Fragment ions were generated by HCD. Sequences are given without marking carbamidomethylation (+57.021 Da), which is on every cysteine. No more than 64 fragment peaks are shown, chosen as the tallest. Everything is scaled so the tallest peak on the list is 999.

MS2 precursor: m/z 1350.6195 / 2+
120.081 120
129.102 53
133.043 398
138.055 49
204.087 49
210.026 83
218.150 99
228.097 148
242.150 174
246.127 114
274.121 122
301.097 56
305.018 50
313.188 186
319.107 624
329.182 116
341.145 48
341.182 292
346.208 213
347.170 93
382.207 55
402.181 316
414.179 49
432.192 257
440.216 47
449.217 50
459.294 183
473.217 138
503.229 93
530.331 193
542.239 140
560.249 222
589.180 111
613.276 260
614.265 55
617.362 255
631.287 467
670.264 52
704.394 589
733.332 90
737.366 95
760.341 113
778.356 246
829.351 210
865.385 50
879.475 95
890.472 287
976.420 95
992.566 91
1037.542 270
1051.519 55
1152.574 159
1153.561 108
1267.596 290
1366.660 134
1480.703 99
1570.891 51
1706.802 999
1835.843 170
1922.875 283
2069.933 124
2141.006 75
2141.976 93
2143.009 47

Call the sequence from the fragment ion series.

With a charge of 2+, the precursor at m/z 1350.6195 amounts to 2699.224 Da as a neutral molecule.

The y-ion series, read from the C-terminus, with a start of 19.018 (water plus a proton):
y2 218.150: +199.132 = possibly A + K (order not shown)
y3 346.208: +128.058 = Q
y4 459.294: +113.086 = L/I
y5 530.331: +71.037 = A
y6 617.362: +87.031 = S
y7 704.394: +87.032 = S
y8 890.472: +186.078 = W
y9 1037.542: +147.070 = F
y10 1152.574: +115.032 = D
y11 1267.596: +115.022 = D
y12 1366.660: +99.064 = V
y13 1480.703: +114.043 = N
y15 1706.802: +226.099 = possibly E + P (order not shown)
y16 1835.843: +129.041 = E
y17 1922.875: +87.032 = S
y18 2069.933: +147.058 = F
Step from the final y ion to the whole peptide (MH+): 630.30 = an unassigned stretch

b series from the N-terminal end, starting value H+ (1.007):
b ion 319.107: +318.100 = an unassigned stretch
b ion 432.192: +113.085 = L/I
b ion 560.249: +128.057 = Q
b ion 631.287: +71.038 = A
b ion 778.356: +147.069 = F
b ion 865.385: +87.029 = S

Result: [318.100 Da]LQAFSE[226.099 Da]NVDDFWSSALQ[199.132 Da], incomplete where a mass is shown. Leu and Ile weigh the same, so both are written L.

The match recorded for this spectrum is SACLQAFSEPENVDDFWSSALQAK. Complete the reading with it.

318.100 = SAC[+57.0215] (calculated 318.100)
226.099 = PE (calculated 226.095)
199.132 = AK (calculated 199.132)
Calculated mass 2699.217 Da; observed 2699.224 Da.

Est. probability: 99%
What each peak is: y(15) = 1706.802, b(3) = 319.107, y(7) = 704.394, b(6) = 631.287, imm(C(cam)) = 133.043, int CLQ = 402.181, y(11) = 1267.596, y(8) = 890.472, y(17) = 1922.875, y(9) = 1037.542, b(6)-H2O = 613.276, b(4) = 432.192, y(6) = 617.362, b(7) = 778.356, b(5) = 560.249, y(3) = 346.208, y(5) = 530.331, int LQA = 313.188, y(4) = 459.294, int LQ = 242.150, y(16) = 1835.843, y(10) = 1152.574, b(5)-H2O = 542.239, int ACLQ = 473.217, y(12) = 1366.660, y(18) = 2069.933, int CL = 274.121, imm(F) = 120.081, y(3)-NH3 = 329.182, int CL-CO = 246.127, b(7)-H2O = 760.341, y(13) = 1480.703, y(2) = 218.150, b(9)-H2O = 976.420, int QAF = 347.170, b(3)-H2O = 301.097, b(6)-NH3 = 614.265, y(1)-H2O = 129.102, int PENVDD = 670.264, b(8) = 865.385, b(4)-H2O = 414.179, int PEN = 341.145, int PENV = 440.216